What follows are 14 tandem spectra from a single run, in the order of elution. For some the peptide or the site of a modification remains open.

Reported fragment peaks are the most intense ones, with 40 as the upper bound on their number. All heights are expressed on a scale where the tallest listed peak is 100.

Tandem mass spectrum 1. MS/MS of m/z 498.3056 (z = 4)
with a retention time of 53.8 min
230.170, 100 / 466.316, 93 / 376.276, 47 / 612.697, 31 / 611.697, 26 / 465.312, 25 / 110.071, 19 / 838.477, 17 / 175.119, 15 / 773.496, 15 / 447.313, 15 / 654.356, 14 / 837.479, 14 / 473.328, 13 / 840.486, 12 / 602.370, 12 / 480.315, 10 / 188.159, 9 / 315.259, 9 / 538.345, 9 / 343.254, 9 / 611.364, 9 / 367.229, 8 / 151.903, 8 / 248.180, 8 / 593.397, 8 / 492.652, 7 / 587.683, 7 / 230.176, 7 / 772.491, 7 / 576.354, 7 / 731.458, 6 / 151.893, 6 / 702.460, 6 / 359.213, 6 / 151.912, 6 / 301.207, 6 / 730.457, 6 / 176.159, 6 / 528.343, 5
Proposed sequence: [TMT6plex]-EGK[TMT6plex]EEK[TMT6plex]PEK[TMT6plex] 90%
PTMs: a TMT 6/10/11-plex tag on the N-terminus, a TMT 6/10/11-plex tag on K3, a TMT 6/10/11-plex tag on K6 and a TMT 6/10/11-plex tag on K9
Intensity explained: 29%
Backbone bonds with an ion: 5 of 8
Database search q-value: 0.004
Ions assigned: 376.276 = y1; 602.370 = y3; 480.315 = y4 2+; 359.213 = b1; 773.496 = b3; 230.170 = tag ion

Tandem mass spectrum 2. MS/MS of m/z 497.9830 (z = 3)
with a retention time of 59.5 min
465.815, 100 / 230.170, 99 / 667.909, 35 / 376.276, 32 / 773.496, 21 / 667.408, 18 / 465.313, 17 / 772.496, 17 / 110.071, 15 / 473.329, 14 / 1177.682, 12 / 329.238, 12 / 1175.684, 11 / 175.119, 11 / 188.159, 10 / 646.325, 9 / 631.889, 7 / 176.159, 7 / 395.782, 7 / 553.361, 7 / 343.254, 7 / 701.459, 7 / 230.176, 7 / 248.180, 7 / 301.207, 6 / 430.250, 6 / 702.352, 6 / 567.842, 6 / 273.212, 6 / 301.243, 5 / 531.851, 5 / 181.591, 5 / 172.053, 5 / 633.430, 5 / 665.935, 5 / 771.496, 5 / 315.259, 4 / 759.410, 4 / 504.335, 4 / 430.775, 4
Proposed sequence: [TMT6plex]-AESEIK[TMT6plex]K[TMT6plex] 90%
PTMs: a TMT 6/10/11-plex tag on the N-terminus, a TMT 6/10/11-plex tag on K6 and a TMT 6/10/11-plex tag on K7
Intensity explained: 29%
Backbone bonds with an ion: 5 of 6
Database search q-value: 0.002
Ions assigned: 376.276 = y1; 531.851 = y5 2+; 301.207 = b1; 430.250 = b2; 646.325 = b4; 759.410 = b5; 273.212 = a1; 230.170 = tag ion

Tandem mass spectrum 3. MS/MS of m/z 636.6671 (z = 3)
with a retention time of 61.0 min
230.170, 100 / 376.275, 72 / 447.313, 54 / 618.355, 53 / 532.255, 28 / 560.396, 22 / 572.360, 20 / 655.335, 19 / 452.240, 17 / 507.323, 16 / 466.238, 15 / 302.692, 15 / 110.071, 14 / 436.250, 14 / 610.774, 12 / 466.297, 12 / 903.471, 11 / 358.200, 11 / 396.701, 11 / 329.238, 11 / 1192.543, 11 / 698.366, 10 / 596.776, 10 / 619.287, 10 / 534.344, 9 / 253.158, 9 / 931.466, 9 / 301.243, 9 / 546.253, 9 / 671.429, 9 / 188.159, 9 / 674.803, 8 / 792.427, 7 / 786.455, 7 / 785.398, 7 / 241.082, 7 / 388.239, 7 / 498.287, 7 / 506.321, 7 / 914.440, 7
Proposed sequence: [TMT6plex]-REAESEC[Carbamidomethyl]EQLAK[TMT6plex] 99%
PTMs: a TMT 6/10/11-plex tag on the N-terminus, carbamidomethylation on C7 and a TMT 6/10/11-plex tag on K12
Intensity explained: 52%
Backbone bonds with an ion: 7 of 11
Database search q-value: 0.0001
Ions assigned: 376.275 = y1; 447.313 = y2; 560.396 = y3; 358.200 = b4 2+; 931.466 = b6; 466.238 = b6 2+; 546.253 = b7 2+; 610.774 = b8 2+; 674.803 = b9 2+; 671.429 = y4-NH3; 498.287 = b2-NH3; 698.366 = b4-NH3; 785.398 = b5-NH3; 914.440 = b6-NH3; 903.471 = a6; 230.170 = tag ion

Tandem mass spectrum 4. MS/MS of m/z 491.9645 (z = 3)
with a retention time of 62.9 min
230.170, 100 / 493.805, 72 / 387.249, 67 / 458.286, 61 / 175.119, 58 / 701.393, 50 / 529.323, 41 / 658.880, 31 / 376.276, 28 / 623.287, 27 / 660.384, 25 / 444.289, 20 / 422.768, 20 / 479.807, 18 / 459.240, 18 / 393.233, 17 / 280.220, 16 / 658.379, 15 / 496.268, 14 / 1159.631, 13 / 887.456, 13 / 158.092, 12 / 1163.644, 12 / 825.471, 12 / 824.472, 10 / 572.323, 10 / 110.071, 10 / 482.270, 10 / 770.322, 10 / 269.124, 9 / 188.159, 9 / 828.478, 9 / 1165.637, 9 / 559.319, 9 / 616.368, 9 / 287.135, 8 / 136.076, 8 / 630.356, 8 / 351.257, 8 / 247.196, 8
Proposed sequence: [TMT6plex]-K[TMT6plex]ADAAAAIER 99%
PTMs: a TMT 6/10/11-plex tag on the N-terminus and a TMT 6/10/11-plex tag on K1
Intensity explained: 57%
Backbone bonds with an ion: 7 of 9
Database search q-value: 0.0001
Ions assigned: 175.119 = y1; 559.319 = y5; 630.356 = y6; 701.393 = y7; 887.456 = y9; 387.249 = b3 2+; 422.768 = b4 2+; 458.286 = b5 2+; 493.805 = b6 2+; 529.323 = b7 2+; 158.092 = y1-NH3; 287.135 = y2-NH3; 230.170 = tag ion

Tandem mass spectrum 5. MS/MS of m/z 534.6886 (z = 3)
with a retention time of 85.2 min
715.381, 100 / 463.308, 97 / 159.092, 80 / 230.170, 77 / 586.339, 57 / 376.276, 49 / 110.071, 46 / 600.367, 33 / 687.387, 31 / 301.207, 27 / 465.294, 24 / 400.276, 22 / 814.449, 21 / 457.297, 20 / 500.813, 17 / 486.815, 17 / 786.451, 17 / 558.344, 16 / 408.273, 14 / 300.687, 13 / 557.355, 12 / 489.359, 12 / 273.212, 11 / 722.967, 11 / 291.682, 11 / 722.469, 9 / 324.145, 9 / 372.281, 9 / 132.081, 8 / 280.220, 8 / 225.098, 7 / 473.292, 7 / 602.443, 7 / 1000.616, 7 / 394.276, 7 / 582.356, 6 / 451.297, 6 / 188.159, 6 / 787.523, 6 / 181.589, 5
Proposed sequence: [TMT6plex]-K[TMT6plex]VENALIK[TMT6plex] 55% or [TMT6plex]-DK[TMT6plex]INALIK[TMT6plex] 15%
More than one sequence is compatible with the scan.
Ions assigned under the best match: 376.276 = y1; 489.359 = y2; 602.443 = y3; 787.523 = y5; 408.273 = b3 2+; 465.294 = b4 2+; 1000.616 = b5; 500.813 = b5 2+; 557.355 = b6 2+; 230.170 = tag ion
Another precursor seems to contribute: [TMT6plex]-AVGEEVWHSK[TMT6plex], charge 3, m/z 533.97; its peaks: 400.276 = b2; 457.297 = b3; 463.308 = y2; 586.339 = b4; 600.367 = y3; 715.381 = b5; 814.449 = b6

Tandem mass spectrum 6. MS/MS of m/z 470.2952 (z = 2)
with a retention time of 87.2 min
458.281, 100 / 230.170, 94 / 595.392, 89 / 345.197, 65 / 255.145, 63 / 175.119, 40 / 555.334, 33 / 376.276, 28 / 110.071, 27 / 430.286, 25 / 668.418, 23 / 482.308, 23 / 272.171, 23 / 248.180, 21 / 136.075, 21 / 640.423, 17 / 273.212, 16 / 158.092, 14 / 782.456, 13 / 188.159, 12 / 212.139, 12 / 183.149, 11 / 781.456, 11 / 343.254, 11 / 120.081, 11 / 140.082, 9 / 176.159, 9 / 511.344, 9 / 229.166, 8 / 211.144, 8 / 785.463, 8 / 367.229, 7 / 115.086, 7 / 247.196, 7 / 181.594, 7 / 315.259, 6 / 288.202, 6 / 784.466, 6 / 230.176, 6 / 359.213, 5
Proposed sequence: [Acetyl]-SRRLLPR 85% or [Acetyl]-SRRIIPR 10%
I/L variants: identical fragment masses.
PTMs: acetylation on the N-terminus
Intensity explained: 23%
Backbone bonds with an ion: 3 of 6
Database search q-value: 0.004
Ions assigned under the best match: 175.119 = y1; 272.171 = y2; 555.334 = b4; 668.418 = b5; 158.092 = y1-NH3; 255.145 = y2-NH3; 640.423 = a5

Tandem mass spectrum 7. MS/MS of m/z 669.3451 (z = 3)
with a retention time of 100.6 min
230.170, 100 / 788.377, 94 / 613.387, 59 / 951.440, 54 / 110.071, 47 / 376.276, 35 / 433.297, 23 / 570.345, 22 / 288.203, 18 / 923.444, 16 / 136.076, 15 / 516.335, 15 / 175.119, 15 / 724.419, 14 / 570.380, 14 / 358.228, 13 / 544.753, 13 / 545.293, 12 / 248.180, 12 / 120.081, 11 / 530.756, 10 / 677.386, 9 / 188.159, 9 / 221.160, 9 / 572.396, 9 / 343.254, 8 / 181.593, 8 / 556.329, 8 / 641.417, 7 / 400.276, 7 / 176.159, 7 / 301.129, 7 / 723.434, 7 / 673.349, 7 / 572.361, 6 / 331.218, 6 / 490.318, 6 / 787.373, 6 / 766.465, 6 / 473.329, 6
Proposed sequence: [TMT6plex]-WEQDYHLQPM[Oxidation]GK[TMT6plex] 99%
PTMs: a TMT 6/10/11-plex tag on the N-terminus, oxidation on M10 and a TMT 6/10/11-plex tag on K12
Intensity explained: 68%
Backbone bonds with an ion: 8 of 11
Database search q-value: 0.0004
Ions assigned: 376.276 = y1; 433.297 = y2; 677.386 = y4; 545.293 = b2; 673.349 = b3; 788.377 = b4; 951.440 = b5; 544.753 = b6 2+; 787.373 = b10 2+; 516.335 = y3-CH4SO; 613.387 = y4-CH4SO; 923.444 = a5; 301.129 = internal YH; 110.071 = imm H; 136.076 = imm Y; 230.170 = tag ion

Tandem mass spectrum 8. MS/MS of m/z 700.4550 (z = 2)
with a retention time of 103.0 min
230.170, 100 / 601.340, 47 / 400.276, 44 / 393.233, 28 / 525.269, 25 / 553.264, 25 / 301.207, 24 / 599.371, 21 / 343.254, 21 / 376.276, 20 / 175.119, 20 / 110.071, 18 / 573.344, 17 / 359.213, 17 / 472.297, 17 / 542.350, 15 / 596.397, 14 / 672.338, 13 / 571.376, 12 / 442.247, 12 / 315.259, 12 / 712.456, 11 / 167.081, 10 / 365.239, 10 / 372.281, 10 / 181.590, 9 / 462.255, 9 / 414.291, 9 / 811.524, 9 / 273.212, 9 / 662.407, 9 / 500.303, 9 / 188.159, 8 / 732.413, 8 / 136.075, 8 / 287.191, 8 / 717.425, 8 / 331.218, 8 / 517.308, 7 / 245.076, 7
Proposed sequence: [TMT6plex]-GVGGVIVVNK[TMT6plex] 90%
PTMs: a TMT 6/10/11-plex tag on the N-terminus and a TMT 6/10/11-plex tag on K10
Intensity explained: 28%
Backbone bonds with an ion: 6 of 9
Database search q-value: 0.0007
Ions assigned: 376.276 = y1; 287.191 = b1; 500.303 = b4; 599.371 = b5; 712.456 = b6; 811.524 = b7; 571.376 = y3-H2O; 230.170 = tag ion

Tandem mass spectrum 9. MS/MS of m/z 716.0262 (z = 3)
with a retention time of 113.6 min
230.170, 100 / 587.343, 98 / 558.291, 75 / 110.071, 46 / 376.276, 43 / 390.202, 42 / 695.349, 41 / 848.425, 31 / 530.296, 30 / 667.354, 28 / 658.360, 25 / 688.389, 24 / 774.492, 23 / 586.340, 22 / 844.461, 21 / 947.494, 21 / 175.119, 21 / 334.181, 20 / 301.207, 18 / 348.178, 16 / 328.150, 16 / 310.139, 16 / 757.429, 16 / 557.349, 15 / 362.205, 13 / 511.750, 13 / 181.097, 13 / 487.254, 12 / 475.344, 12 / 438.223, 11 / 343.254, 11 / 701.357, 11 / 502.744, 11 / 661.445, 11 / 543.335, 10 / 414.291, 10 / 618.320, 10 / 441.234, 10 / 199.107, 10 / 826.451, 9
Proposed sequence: [TMT6plex]-C[Carbamidomethyl]PAHPTELVFM[Oxidation]LDQSR 90%
PTMs: a TMT 6/10/11-plex tag on the N-terminus, carbamidomethylation on C1 and oxidation on M11
Intensity explained: 58%
Backbone bonds with an ion: 7 of 15
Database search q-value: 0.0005
Ions assigned: 175.119 = y1; 618.320 = y5; 390.202 = b1; 487.254 = b2; 558.291 = b3; 695.349 = b4; 348.178 = b4 2+; 511.750 = b7 2+; 701.357 = y6-CH4SO; 848.425 = y7-CH4SO; 947.494 = y8-CH4SO; 438.223 = b6-H2O 2+; 502.744 = b7-H2O 2+; 362.205 = a1; 530.296 = a3; 667.354 = a4; 310.139 = internal PTE-H2O; 328.150 = internal PTE; 441.234 = internal PTEL; 110.071 = imm H; 230.170 = tag ion
Another precursor seems to contribute: [TMT6plex]-VLDAESMHDC[Carbamidomethyl]VSVVK[TMT6plex], charge 3, m/z 716.38; its peaks: 376.276 = y1; 475.344 = y2; 557.349 = b3; 661.445 = y4; 757.429 = b5; 844.461 = b6

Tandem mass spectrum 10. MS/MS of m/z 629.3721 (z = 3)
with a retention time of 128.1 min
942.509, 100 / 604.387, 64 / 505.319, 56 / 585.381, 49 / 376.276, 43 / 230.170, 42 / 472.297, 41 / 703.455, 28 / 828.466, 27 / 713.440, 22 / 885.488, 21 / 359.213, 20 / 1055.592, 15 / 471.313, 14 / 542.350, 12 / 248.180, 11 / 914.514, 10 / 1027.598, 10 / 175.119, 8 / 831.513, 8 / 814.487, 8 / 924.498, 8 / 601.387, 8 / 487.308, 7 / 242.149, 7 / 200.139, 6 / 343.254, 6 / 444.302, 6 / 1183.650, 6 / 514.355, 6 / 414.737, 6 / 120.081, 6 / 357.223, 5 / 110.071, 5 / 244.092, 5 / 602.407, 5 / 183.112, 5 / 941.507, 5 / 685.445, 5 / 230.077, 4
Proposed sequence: [TMT6plex]-EILQDGGLQVVEK[TMT6plex] 99%
PTMs: a TMT 6/10/11-plex tag on the N-terminus and a TMT 6/10/11-plex tag on K13
Intensity explained: 85%
Backbone bonds with an ion: 12 of 12
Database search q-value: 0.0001
Ions assigned: 376.276 = y1; 505.319 = y2; 604.387 = y3; 703.455 = y4; 831.513 = y5; 359.213 = b1; 472.297 = b2; 585.381 = b3; 713.440 = b4; 828.466 = b5; 885.488 = b6; 942.509 = b7; 1055.592 = b8; 1183.650 = b9; 487.308 = y2-H2O; 685.445 = y4-H2O; 814.487 = y5-NH3; 924.498 = b7-H2O; 444.302 = a2; 914.514 = a7; 1027.598 = a8; 230.077 = internal DGG; 242.149 = internal LQ; 244.092 = internal QD; 230.170 = tag ion

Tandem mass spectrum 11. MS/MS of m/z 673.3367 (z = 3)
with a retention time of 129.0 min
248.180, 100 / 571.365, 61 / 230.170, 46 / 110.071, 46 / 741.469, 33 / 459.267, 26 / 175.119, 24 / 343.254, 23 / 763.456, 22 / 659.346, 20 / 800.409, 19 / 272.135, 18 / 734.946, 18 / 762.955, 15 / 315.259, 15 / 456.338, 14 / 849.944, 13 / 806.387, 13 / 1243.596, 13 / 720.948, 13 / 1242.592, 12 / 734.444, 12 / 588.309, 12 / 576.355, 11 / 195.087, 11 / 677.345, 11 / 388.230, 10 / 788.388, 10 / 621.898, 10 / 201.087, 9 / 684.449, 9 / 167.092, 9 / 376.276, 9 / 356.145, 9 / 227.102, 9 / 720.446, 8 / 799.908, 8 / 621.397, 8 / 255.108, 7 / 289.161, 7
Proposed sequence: [TMT6plex]-FNADEFENM[Oxidation]VAEK[TMT6plex] 90%
PTMs: a TMT 6/10/11-plex tag on the N-terminus, oxidation on M9 and a TMT 6/10/11-plex tag on K13
Intensity explained: 16%
Backbone bonds with an ion: 4 of 12
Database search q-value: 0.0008
Ions assigned: 376.276 = y1; 576.355 = y3; 677.345 = b4; 806.387 = b5; 659.346 = b4-H2O; 788.388 = b5-H2O; 230.170 = tag ion

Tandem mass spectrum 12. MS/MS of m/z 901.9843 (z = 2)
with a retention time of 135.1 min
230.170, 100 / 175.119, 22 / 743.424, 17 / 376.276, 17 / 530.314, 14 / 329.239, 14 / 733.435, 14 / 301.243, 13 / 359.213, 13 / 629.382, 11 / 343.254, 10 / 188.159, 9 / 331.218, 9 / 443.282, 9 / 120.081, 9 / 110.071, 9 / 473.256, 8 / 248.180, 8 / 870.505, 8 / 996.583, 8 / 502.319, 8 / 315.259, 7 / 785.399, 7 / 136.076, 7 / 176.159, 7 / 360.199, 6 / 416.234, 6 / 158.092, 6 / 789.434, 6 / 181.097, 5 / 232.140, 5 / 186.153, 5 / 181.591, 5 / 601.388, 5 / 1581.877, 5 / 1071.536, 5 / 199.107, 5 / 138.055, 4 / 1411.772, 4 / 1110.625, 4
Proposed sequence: [TMT6plex]-EGGPSQIGDALGFAVR 90%
PTMs: a TMT 6/10/11-plex tag on the N-terminus
Intensity explained: 45%
Backbone bonds with an ion: 6 of 15
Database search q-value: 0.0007
Ions assigned: 175.119 = y1; 733.435 = y7; 359.213 = b1; 416.234 = b2; 473.256 = b3; 785.399 = b6; 158.092 = y1-NH3; 331.218 = a1; 120.081 = imm F; 230.170 = tag ion

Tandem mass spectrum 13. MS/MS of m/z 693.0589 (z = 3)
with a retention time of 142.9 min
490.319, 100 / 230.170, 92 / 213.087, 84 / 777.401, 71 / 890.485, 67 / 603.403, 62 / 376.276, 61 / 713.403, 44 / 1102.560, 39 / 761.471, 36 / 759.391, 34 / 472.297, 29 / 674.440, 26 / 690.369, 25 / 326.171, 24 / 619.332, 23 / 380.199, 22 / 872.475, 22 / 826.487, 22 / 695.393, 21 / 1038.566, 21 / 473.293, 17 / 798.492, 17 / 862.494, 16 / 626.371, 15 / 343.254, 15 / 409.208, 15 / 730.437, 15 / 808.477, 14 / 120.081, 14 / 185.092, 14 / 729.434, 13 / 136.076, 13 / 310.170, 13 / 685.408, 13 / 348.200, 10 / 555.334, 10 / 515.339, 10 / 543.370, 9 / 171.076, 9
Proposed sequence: [TMT6plex]-LEM[Oxidation]ASLPDLTSAINK[TMT6plex] 99%
PTMs: a TMT 6/10/11-plex tag on the N-terminus, oxidation on M3 and a TMT 6/10/11-plex tag on K15
Intensity explained: 82%
Backbone bonds with an ion: 12 of 14
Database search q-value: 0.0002
Ions assigned: 376.276 = y1; 490.319 = y2; 603.403 = y3; 674.440 = y4; 761.471 = y5; 343.254 = b1; 472.297 = b2; 619.332 = b3; 690.369 = b4; 777.401 = b5; 890.485 = b6; 1102.560 = b8; 473.293 = y2-NH3; 555.334 = b3-CH4SO; 626.371 = b4-CH4SO; 713.403 = b5-CH4SO; 759.391 = b5-H2O; 826.487 = b6-CH4SO; 872.475 = b6-H2O; 1038.566 = b8-CH4SO; 862.494 = a6; 185.092 = internal PD-CO; 213.087 = internal PD; 326.171 = internal LPD; 230.170 = tag ion

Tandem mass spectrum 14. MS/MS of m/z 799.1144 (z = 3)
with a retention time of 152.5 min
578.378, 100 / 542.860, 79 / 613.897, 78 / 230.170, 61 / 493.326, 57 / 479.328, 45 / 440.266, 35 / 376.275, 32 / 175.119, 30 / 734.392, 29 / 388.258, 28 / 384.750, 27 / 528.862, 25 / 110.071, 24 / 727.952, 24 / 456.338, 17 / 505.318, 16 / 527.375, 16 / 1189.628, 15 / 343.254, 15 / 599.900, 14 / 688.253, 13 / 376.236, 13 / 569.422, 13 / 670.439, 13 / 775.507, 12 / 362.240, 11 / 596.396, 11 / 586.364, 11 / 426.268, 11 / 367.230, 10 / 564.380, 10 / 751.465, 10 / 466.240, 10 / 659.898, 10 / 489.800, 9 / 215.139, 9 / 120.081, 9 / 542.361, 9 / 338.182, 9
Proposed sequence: [TMT6plex]-IIASHQVLDGGIIDIFNGQR 90%
PTMs: a TMT 6/10/11-plex tag on the N-terminus
Intensity explained: 31%
Backbone bonds with an ion: 9 of 19
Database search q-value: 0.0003
Ions assigned: 175.119 = y1; 734.392 = y6; 1189.628 = y11; 343.254 = b1; 456.338 = b2; 527.375 = b3; 751.465 = b5; 376.236 = b5 2+; 440.266 = b6 2+; 489.800 = b7 2+; 596.396 = b4-H2O; 367.230 = b5-H2O 2+; 110.071 = imm H; 120.081 = imm F; 230.170 = tag ion

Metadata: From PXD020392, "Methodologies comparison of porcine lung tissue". Taxonomy: Sus scrofa domesticus. Recorded for this sample: material: lung tissue; tmt mix: control and hydrogen sulfide inhalation lung samples; fraction: fraction 4. The proteins had been digested by trypsin. Instrument and fragmentation method: Orbitrap Fusion Lumos, HCD.